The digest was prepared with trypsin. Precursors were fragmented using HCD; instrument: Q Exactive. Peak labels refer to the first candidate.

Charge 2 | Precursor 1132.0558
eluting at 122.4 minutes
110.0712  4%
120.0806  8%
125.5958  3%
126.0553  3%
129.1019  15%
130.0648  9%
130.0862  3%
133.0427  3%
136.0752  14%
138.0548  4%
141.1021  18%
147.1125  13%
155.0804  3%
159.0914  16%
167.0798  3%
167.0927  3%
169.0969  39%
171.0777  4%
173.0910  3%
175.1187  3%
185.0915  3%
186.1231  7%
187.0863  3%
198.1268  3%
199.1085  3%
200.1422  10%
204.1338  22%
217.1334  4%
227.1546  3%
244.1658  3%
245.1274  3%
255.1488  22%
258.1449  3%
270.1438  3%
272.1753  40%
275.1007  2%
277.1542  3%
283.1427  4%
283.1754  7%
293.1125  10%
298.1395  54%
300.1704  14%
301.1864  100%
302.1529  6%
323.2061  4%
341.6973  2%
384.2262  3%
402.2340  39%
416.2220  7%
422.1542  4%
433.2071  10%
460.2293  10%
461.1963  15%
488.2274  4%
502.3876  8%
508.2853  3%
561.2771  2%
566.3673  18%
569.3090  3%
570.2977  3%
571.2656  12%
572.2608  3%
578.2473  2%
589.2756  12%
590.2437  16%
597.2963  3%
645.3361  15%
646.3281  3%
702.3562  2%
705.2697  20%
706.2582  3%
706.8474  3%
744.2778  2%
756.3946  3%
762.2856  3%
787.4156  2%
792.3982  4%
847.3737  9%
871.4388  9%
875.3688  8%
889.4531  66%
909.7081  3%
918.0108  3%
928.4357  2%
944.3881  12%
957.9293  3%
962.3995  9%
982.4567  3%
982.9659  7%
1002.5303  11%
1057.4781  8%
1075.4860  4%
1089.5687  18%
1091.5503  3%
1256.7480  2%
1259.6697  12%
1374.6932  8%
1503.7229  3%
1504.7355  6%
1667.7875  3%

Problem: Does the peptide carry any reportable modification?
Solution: The answer is no.

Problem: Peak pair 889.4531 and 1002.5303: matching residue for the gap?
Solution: For a gap of 113.0772, the match is leucine or isoleucine (L/I), with residue mass 113.0841.

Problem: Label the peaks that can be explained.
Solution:
147.11	y1
204.13	y2
301.19	y3
402.23	y4
645.34	y6
792.40	y7
889.45	y8
1002.53	y9
1089.57	y10
1259.67	y12
1374.69	y13
1503.72	y14
982.46	y18^2
300.17	b2
597.30	b5
129.10	y1-H2O
130.09	y1-NH3
186.12	y2-H2O
283.18	y3-H2O
384.23	y4-H2O
570.30	y5-H2O
871.44	y8-H2O
272.18	a2
569.31	a5
141.10	int. PA-CO
155.08	int. PG
169.10	int. PA
199.11	int. TP
217.13	int. PF-CO
245.13	int. PF
258.14	int. GLS
275.10	int. EY-H2O
293.11	int. EY
298.14	int. PAE
422.15	int. EYE
488.23	int. PFGW
589.28	int. PFGWT
590.24	int. PAEYE
705.27	int. PAEYED
120.08	F immonium
136.08	Y immonium
159.09	W immonium
1504.74	y14 isotope

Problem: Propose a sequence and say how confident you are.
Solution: WLPAEYEDGLSLPFGWTPGK
Conf.: confident

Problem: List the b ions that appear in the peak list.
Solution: b2 and b5.

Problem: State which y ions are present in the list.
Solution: y1, y2, y3, y4, y6, y7, y8, y9, y10, y12, y13, y14 and y18.

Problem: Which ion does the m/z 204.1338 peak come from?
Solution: Identity of m/z 204.1338: y2 - the last 2 residues (GK), charge 1+.

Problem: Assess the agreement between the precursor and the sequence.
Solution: Theory gives m/z 1132.0571; the error is then -1.2 ppm.